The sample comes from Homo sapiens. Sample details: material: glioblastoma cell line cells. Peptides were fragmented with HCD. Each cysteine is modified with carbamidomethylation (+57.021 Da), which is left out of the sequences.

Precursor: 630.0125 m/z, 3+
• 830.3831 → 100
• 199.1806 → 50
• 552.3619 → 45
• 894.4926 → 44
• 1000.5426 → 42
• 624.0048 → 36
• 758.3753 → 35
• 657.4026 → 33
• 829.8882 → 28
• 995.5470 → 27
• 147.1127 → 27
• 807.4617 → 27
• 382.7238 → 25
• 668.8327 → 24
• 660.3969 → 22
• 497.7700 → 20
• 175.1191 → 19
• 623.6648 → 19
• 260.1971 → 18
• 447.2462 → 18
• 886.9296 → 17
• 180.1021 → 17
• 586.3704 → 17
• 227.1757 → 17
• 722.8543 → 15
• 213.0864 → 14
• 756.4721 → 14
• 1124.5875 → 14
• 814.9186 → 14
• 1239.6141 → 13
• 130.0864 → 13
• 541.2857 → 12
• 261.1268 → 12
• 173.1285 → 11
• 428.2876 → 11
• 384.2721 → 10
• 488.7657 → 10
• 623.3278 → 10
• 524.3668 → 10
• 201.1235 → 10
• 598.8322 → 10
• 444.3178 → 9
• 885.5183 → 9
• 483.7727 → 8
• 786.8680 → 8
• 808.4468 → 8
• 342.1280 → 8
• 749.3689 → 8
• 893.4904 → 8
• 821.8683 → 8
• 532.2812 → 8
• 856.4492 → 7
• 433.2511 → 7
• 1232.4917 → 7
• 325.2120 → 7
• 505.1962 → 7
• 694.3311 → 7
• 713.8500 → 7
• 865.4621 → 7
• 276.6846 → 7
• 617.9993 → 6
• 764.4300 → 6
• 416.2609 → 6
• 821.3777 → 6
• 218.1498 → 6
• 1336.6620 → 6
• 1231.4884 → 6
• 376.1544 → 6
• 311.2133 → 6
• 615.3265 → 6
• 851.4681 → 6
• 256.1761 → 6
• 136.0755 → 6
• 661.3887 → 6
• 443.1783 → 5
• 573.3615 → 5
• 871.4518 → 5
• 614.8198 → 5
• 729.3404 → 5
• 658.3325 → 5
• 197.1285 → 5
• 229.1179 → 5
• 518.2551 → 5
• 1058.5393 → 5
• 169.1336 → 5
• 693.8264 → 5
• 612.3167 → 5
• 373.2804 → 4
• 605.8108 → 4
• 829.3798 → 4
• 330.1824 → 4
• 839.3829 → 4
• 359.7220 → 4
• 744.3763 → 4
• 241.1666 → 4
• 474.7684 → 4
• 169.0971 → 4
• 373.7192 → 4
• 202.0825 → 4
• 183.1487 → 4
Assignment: RVKPAPDETSFSEALLK - confident, 99%
Mods: none
Formula: C84H138N22O27
Explained intensity: 54%
Bonds covered: 15 of 16
Protein's organism: Homo sapiens
Observed mass: 1887.016 Da
Peaks accounted for: 147.11 y1, 260.20 y2, 373.28 y3, 444.32 y4, 573.36 y5, 660.40 y6, 807.46 y7, 894.49 y8, 995.55 y9, 1124.59 y10, 1239.61 y11, 1336.66 y12, 668.83 y12++, 256.18 b2, 384.27 b3, 241.17 b4++, 552.36 b5, 276.68 b5++, 325.21 b6++, 382.72 b7++, 893.49 b8, 447.25 b8++, 497.77 b9++, 541.29 b10++, 614.82 b11++, 658.33 b12++, 722.85 b13++, 758.38 b14++, 814.92 b15++, 871.45 b16++, 130.09 y1-NH3, 373.72 b7-H2O++, 488.77 b9-H2O++, 532.28 b10-H2O++, 605.81 b11-H2O++, 713.85 b13-H2O++, 749.37 b14-H2O++, 524.37 a5, 624.00 precursor-H2O+++, 169.10 internal PA, 199.18 internal LL-CO, 213.09 internal PD, 227.18 internal LL, 342.13 internal PDE, 443.18 internal PDET, 615.33 b11++ 13C
Probably mixed in: LM(ox)DEVAGIVAAR (2+), giving 175.12 y1, 261.13 b2, 376.15 b3, 416.26 y4, 505.20 b4, 586.37 y6, 657.40 y7, 756.47 y8, 885.52 y9, 1000.54 y10